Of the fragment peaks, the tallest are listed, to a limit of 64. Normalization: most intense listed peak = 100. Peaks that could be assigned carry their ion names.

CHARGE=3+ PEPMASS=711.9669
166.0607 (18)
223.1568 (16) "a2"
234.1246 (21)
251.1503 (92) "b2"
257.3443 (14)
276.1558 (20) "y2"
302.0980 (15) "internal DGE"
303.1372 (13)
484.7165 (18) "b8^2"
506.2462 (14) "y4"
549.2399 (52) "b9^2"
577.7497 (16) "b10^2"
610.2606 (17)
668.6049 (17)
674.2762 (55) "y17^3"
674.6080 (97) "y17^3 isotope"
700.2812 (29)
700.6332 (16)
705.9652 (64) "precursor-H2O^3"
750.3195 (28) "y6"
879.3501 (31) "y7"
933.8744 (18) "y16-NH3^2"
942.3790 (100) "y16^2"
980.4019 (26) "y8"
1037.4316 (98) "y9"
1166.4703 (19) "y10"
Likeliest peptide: LHC(cam)KQDGEEGTEEDTEEK - fairly high, 90%
Mods: carbamidomethylation on C3; Chemical formula: C84H132N24O39S; Precursor mass error: -0.7 ppm; Intensity explained: 84%; Backbone bonds with an ion: 9 of 17; Source protein: E3 ubiquitin-protein ligase Arkadia (RNF111, Q6ZNA4); Residues: 924-941; Neutral mass: 2132.879 Da

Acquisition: Sampled organism(s): Homo sapiens. Proteolysis was carried out with trypsin. The peptide ions were fragmented by HCD.